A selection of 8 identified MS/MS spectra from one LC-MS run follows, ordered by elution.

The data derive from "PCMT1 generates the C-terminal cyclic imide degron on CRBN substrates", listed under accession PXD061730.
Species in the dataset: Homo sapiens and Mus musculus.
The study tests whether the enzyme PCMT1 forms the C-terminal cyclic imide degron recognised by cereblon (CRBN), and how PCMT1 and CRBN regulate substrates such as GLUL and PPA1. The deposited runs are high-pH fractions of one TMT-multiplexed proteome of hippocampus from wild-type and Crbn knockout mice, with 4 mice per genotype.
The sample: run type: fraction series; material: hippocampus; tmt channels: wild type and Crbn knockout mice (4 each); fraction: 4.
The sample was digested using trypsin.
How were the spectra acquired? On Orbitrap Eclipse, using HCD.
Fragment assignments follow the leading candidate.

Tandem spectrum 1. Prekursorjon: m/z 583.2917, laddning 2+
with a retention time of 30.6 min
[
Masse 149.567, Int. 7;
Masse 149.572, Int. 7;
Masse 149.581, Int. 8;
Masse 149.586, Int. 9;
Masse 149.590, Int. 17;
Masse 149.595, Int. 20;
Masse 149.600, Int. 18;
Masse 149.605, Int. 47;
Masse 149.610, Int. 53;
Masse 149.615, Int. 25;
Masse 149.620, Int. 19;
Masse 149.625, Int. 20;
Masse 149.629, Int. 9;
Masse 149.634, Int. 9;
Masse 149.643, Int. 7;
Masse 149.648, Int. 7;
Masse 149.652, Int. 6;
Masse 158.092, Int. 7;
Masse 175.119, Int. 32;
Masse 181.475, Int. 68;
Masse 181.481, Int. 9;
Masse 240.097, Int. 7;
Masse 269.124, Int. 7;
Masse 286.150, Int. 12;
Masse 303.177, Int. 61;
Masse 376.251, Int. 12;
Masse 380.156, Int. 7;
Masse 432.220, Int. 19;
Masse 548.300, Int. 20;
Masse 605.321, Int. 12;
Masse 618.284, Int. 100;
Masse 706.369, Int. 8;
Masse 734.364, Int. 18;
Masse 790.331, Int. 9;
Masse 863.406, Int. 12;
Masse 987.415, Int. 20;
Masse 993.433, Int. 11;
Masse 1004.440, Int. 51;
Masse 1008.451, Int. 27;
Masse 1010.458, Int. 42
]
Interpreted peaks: 175.119 [y1] | 303.177 [y2] | 432.220 [y3] | 618.284 [y5] | 790.331 [y7] | 376.251 [b1] | 548.300 [b3] | 605.321 [b4] | 734.364 [b5] | 863.406 [b6] | 158.092 [y1-NH3] | 286.150 [y2-NH3] | 706.369 [a5]
Suggested sequence: [TMTpro]-AGDGEEQR (confidence 0.99)

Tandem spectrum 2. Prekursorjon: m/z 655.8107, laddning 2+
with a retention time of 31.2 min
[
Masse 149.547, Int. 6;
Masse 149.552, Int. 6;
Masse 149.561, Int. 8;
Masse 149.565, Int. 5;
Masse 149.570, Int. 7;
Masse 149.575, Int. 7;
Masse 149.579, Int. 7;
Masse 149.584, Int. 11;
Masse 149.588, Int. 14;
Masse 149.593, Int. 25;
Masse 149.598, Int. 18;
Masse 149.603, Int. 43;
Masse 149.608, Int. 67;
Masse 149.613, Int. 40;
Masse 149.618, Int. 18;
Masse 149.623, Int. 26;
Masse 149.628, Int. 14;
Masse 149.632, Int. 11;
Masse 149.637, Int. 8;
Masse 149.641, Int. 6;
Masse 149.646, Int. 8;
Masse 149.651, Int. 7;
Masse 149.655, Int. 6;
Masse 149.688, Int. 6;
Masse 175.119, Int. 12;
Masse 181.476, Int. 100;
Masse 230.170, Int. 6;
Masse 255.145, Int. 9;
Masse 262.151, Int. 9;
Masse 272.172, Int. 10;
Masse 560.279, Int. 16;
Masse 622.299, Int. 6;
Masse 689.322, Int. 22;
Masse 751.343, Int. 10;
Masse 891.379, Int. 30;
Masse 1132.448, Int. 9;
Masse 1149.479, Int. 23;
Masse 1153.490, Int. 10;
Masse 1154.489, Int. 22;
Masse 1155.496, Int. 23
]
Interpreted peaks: 175.119 [y1] | 272.172 [y2] | 560.279 [y5] | 689.322 [y6] | 891.379 [y8] | 622.299 [b3] | 751.343 [b4] | 255.145 [y2-NH3]
Suggested sequence: [TMTpro]-DSDESNSPR (confidence 0.99)

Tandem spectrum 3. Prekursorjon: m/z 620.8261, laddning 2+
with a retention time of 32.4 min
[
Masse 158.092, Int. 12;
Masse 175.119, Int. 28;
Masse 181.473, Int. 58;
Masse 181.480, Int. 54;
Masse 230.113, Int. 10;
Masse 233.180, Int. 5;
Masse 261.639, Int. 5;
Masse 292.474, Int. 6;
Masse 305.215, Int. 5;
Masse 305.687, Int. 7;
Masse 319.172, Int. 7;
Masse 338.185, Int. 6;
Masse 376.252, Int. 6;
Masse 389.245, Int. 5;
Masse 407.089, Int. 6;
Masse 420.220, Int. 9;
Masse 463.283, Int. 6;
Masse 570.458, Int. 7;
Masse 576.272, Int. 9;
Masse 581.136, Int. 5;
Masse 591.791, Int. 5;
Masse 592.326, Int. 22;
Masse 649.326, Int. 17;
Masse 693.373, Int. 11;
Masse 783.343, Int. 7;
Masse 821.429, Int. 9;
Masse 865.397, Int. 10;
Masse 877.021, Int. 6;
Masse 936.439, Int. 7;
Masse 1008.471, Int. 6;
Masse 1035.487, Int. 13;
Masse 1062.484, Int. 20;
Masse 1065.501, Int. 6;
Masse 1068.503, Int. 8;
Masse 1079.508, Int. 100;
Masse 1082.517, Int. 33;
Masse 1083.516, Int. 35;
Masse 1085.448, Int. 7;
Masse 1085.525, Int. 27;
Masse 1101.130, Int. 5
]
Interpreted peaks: 175.119 [y1] | 319.172 [y3] | 420.220 [y4] | 649.326 [y6] | 865.397 [y8] | 376.252 [b1] | 463.283 [b2] | 592.326 [b3] | 693.373 [b4] | 821.429 [b5] | 158.092 [y1-NH3] | 305.215 [tag ion]
Suggested sequence: [TMTpro]-ASETQTSGR (confidence 0.99)

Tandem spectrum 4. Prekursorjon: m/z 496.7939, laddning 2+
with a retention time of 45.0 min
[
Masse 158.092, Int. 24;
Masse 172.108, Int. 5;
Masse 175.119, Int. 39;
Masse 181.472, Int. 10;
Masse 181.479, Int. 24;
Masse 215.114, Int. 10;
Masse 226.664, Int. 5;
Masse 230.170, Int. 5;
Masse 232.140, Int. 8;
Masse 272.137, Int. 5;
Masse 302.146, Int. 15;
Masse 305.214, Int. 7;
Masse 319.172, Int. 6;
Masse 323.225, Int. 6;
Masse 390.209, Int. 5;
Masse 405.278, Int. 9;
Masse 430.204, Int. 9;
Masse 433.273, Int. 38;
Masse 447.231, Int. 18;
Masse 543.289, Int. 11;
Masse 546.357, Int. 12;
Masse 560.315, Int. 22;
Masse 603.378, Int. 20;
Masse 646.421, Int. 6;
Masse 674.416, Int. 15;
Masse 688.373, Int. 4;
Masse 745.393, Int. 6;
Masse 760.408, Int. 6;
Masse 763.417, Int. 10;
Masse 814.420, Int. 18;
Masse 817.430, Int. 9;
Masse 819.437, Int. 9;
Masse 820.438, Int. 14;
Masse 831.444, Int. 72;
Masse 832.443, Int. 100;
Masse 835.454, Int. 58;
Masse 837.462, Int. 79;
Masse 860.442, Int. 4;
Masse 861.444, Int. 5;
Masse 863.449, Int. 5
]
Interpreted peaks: 175.119 [y1] | 232.140 [y2] | 319.172 [y3] | 390.209 [y4] | 447.231 [y5] | 560.315 [y6] | 433.273 [b1] | 546.357 [b2] | 603.378 [b3] | 674.416 [b4] | 158.092 [y1-NH3] | 215.114 [y2-NH3] | 302.146 [y3-NH3] | 430.204 [y5-NH3] | 543.289 [y6-NH3] | 405.278 [a1] | 646.421 [a4] | 305.214 [tag ion]
Suggested sequence: [TMTpro]-QIGASGR (confidence 0.99)

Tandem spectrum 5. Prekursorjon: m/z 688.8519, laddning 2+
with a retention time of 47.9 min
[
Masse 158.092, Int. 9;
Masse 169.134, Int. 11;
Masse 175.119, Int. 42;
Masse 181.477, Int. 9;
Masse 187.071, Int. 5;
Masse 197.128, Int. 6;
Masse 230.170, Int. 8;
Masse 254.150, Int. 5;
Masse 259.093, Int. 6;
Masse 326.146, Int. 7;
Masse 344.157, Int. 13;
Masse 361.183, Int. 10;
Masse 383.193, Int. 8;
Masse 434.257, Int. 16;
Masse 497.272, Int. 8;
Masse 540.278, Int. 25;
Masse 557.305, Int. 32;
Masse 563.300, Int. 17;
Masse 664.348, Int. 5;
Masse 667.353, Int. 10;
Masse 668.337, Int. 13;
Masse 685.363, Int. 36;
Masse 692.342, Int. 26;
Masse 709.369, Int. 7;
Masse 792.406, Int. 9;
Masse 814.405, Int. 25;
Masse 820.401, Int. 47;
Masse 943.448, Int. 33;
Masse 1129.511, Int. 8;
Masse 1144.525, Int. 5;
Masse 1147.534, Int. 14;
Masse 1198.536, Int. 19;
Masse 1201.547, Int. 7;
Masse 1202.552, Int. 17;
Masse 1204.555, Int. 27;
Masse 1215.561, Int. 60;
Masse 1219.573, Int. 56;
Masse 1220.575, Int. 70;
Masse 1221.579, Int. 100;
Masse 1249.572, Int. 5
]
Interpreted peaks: 175.119 [y1] | 361.183 [y3] | 557.305 [y5] | 685.363 [y6] | 814.405 [y7] | 943.448 [y8] | 434.257 [b1] | 563.300 [b2] | 692.342 [b3] | 820.401 [b4] | 158.092 [y1-NH3] | 344.157 [y3-NH3] | 540.278 [y5-NH3] | 667.353 [y6-H2O] | 668.337 [y6-NH3] | 664.348 [a3] | 792.406 [a4] | 169.134 [int(PV-CO)] | 187.071 [int(GE)] | 197.128 [int(PV)] | 254.150 [int(PVG)] | 259.093 [int(EE)] | 383.193 [int(PVGE)]
Suggested sequence: [TMTpro]-EEEQPVGER (confidence 0.99)

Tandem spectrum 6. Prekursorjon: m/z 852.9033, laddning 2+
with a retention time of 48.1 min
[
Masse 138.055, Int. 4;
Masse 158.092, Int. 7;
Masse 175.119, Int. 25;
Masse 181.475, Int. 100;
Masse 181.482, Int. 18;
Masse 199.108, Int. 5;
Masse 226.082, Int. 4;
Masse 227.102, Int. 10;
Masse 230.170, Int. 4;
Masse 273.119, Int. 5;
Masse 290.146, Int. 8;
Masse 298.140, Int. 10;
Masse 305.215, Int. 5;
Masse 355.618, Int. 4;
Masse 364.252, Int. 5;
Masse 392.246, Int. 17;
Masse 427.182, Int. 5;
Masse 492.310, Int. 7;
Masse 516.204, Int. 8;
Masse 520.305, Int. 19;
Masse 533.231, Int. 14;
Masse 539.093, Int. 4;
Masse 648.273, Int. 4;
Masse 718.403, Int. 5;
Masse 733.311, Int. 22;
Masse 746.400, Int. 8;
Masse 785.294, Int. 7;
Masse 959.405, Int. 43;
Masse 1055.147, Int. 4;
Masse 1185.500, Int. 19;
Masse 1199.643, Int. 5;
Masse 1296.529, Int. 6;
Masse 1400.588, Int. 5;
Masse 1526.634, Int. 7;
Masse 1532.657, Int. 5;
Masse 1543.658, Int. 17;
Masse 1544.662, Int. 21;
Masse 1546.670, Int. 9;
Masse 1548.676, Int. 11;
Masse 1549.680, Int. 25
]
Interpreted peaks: 175.119 [y1] | 290.146 [y2] | 533.231 [y4] | 733.311 [y6] | 959.405 [y8] | 1185.500 [y10] | 392.246 [b1] | 520.305 [b2] | 746.400 [b4] | 158.092 [y1-NH3] | 273.119 [y2-NH3] | 516.204 [y4-NH3] | 1296.529 [y11-NH3] | 648.273 [y11-H2O++] | 364.252 [a1] | 492.310 [a2] | 718.403 [a4] | 199.108 [int(PE-CO)] | 227.102 [int(PE)] | 298.140 [int(PEA)] | 427.182 [int(EPEA)] | 305.215 [tag ion]
Suggested sequence: [TMTpro]-SQPEPEAENEDR (confidence 0.99)

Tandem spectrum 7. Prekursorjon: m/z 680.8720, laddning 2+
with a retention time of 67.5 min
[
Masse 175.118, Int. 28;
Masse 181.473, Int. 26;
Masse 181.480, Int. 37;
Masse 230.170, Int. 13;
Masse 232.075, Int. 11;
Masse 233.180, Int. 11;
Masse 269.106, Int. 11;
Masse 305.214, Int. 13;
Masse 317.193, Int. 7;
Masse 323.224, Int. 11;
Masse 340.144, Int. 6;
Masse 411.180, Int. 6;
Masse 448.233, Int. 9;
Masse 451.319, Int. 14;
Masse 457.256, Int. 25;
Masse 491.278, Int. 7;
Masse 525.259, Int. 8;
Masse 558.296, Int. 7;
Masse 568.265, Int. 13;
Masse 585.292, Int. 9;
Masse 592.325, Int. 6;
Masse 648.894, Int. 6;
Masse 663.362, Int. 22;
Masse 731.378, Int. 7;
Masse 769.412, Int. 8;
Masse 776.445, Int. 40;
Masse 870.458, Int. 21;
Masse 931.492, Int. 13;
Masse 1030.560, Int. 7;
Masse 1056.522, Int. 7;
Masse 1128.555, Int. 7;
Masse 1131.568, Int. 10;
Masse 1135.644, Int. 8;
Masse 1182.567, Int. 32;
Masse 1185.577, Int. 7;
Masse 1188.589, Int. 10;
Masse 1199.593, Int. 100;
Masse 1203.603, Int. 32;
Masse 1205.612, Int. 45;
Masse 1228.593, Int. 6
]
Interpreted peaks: 175.118 [y1] | 317.193 [y3] | 448.233 [y4] | 585.292 [y5] | 769.412 [y7] | 870.458 [y8] | 491.278 [b2] | 592.325 [b3] | 663.362 [b4] | 776.445 [b5] | 457.256 [b6++] | 558.296 [b8++] | 568.265 [y5-NH3] | 340.144 [int(HMA)] | 411.180 [int(HMAA)] | 305.214 [tag ion]
Suggested sequence: [TMTpro]-GETALHMAAR (confidence 0.99)

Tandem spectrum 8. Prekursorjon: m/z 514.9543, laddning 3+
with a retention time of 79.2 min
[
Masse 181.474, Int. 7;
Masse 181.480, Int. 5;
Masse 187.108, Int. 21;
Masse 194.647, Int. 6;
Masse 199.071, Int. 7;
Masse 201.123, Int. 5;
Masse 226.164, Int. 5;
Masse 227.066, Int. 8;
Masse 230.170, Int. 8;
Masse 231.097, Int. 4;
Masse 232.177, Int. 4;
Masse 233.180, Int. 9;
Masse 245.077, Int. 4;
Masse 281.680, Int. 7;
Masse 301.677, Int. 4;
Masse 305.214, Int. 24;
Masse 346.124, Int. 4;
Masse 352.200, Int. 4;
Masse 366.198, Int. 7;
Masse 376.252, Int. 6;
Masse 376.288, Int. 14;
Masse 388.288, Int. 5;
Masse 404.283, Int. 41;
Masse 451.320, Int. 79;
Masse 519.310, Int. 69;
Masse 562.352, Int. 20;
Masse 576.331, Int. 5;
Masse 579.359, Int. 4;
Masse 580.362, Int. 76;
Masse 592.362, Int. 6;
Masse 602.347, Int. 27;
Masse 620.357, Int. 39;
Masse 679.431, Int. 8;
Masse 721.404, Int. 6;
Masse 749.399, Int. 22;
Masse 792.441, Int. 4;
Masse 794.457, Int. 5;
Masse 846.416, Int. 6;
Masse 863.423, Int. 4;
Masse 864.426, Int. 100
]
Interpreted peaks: 451.320 [y1] | 226.164 [y1++] | 580.362 [y2] | 679.431 [y3] | 794.457 [y4] | 404.283 [b1] | 519.310 [b2] | 620.357 [b3] | 749.399 [b4] | 864.426 [b5] | 562.352 [y2-H2O] | 281.680 [y2-H2O++] | 602.347 [b3-H2O] | 846.416 [b5-H2O] | 376.288 [a1] | 592.362 [a3] | 721.404 [a4] | 227.066 [int(ED-H2O)] | 231.097 [int(TE)] | 245.077 [int(ED)] | 346.124 [int(DTE)] | 305.214 [tag ion]
Suggested sequence: [TMTpro]-VDTEDVEK[TMTpro] (confidence 0.99)